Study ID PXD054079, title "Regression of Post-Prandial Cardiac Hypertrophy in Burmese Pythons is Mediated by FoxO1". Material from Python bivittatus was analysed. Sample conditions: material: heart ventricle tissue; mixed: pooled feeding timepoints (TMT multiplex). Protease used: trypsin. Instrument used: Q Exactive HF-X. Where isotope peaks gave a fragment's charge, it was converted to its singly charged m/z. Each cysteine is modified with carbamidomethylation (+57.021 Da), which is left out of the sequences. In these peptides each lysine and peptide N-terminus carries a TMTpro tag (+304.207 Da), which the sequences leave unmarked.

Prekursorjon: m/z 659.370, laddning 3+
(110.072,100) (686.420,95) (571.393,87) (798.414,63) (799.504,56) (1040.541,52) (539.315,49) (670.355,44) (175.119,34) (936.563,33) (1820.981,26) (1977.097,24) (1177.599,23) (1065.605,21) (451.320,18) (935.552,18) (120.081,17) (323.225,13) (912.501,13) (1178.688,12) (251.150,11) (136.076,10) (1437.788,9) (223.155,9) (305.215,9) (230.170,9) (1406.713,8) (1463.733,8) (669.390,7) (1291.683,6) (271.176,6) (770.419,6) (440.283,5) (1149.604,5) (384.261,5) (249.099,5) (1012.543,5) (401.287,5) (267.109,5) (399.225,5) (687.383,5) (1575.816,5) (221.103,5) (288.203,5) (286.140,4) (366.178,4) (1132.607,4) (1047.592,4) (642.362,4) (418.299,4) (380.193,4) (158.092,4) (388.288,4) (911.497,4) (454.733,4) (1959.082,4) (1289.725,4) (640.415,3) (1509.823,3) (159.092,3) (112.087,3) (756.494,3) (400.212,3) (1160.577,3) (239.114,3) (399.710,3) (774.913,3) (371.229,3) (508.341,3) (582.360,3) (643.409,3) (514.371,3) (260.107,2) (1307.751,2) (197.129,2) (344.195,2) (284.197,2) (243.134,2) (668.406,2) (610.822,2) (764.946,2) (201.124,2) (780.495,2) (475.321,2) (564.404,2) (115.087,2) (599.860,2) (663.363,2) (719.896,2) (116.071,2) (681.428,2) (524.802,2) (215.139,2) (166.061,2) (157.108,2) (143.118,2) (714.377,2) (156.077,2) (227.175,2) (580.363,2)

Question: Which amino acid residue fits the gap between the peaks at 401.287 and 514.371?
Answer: The gap equals 113.084 and corresponds to leucine or isoleucine (L/I), which has a residue mass of 113.084.

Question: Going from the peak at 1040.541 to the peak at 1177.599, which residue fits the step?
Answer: Subtraction gives 137.058, which matches the residue mass of histidine (H) (137.059).

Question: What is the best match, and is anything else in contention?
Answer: YAMQLEHLN[Deamidated]GILLR
Reliability: very high

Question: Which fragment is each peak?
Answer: 175.119 y1, 288.203 y2, 401.287 y3, 514.371 y4, 571.393 y5, 686.420 y6, 799.504 y7, 936.563 y8, 1065.605 y9, 1178.688 y10, 1437.788 y12, 539.315 b2, 670.355 b3, 798.414 b4, 911.497 b5, 1040.541 b6, 1177.599 b7, 1575.816 b11, 157.108 y1-H2O, 158.092 y1-NH3, 271.176 y2-NH3, 384.261 y3-NH3, 669.390 y6-NH3, 1047.592 y9-H2O, 1289.725 y11-NH3, 1160.577 b7-NH3, 440.283 a1, 642.362 a3, 770.419 a4, 1012.543 a6, 1149.604 a7, 215.139 LE-CO internal, 223.155 HL-CO internal, 227.175 IL internal, 239.114 EH-CO internal, 243.134 LE internal, 249.099 EH-H2O internal, 251.150 HL internal, 260.107 MQ internal, 267.109 EH internal, 284.197 GIL internal, 286.140 LN[Deamidated]G internal, 366.178 HLN[Deamidated] internal, 380.193 LEH internal, 399.225 LN[Deamidated]GI internal, 110.072 H immonium, 112.087 R-NH3 immonium, 136.076 Y immonium, 305.215 tag ion

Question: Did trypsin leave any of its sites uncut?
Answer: No.

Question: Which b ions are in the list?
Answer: b2, b3, b4, b5, b6, b7 and b11.

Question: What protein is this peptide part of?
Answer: Keratin, type I cytoskeletal 18 (KRT18, A0A9F2R497), residues 323 to 336.

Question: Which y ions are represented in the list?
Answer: y1, y2, y3, y4, y5, y6, y7, y8, y9, y10 and y12.